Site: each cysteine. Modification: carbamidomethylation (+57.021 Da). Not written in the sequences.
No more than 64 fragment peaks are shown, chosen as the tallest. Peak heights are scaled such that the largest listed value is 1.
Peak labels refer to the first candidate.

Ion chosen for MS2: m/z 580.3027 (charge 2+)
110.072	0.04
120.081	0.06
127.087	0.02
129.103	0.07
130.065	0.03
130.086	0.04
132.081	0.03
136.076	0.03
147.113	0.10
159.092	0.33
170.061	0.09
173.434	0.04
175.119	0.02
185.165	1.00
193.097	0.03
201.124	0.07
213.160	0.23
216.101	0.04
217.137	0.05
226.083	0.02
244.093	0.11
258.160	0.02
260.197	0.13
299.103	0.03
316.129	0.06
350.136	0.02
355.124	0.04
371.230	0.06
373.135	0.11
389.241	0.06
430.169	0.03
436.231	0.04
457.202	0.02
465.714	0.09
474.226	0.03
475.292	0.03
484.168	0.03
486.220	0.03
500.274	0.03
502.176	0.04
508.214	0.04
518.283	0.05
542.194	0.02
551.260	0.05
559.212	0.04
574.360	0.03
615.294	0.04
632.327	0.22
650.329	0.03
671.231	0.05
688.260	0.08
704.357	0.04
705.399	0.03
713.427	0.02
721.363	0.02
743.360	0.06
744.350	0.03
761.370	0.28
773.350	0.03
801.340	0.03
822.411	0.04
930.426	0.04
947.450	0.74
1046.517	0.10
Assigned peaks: [(147.113, "y_1"), (260.197, "y_2"), (389.241, "y_3"), (518.283, "y_4"), (632.327, "y_5"), (761.370, "y_6"), (947.450, "y_7"), (474.226, "y_7(2+)"), (1046.517, "y_8"), (213.160, "b_2"), (129.103, "y_1-18"), (130.086, "y_1-17"), (371.230, "y_3-18"), (500.274, "y_4-18"), (615.294, "y_5-17"), (743.360, "y_6-18"), (744.350, "y_6-17"), (930.426, "y_7-17"), (465.714, "y_7-17(2+)"), (185.165, "a_2"), (226.083, "internal-EN-18"), (244.093, "internal-EN"), (316.129, "internal-WE"), (355.124, "internal-ENE-18"), (373.135, "internal-ENE"), (486.220, "internal-NEEL"), (502.176, "internal-ENEE"), (559.212, "internal-WENE"), (159.092, "imm W")]
First choice: IVWENEELK
Certainty: 0.99
Formula: C53H82N12O17; Calculated monoisotopic mass: 1158.5921 Da; Error: -1.1 ppm; Intensity explained: 76%; Observed mass: 1158.591 Da; Stretches of unproven order: none

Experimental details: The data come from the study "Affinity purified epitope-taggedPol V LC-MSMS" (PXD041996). The material is from Arabidopsis thaliana. The protein sample was treated with trypsin for digestion. Recorded with HCD fragmentation (instrument: Q Exactive).